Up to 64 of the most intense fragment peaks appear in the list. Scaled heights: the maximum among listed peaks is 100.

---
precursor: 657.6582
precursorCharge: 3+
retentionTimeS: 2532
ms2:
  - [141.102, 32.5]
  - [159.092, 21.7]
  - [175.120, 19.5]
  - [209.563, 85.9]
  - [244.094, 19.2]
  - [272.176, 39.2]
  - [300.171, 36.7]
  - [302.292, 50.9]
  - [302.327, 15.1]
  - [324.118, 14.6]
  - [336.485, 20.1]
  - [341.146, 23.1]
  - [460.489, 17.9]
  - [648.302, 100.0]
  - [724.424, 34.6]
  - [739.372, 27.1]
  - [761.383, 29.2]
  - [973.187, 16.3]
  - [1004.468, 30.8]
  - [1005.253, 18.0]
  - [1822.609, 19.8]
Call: IWLDPNEVNEISNANSR, probability 90%
PTMs: none; Error: +1.7 ppm; Share of listed intensity explained: 49%; Cleavages seen: 6 of 16; Neutral mass: 1969.953 Da
Peak annotations:
175.120  y1
648.302  y6
761.383  y7
1004.468  y9
300.171  b2
739.372  b6
272.176  a2
341.146  internal PNE
159.092  imm. W

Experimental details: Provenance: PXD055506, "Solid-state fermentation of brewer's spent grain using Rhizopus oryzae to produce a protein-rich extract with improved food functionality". The study covers Hordeum vulgare and Rhizopus arrhizus. Brewer's spent grain, a brewing side stream, was fermented in solid state with the edible fungus Rhizopus oryzae to make a protein-rich extract for food use. Proteomics characterised the protein composition of raw and fermented spent grain and of protein extracts made from fermented and non-fermented grain, including different fermentation times. The protease here was trypsin. Spectra were acquired by HCD fragmentation; the instrument was Q Exactive HF.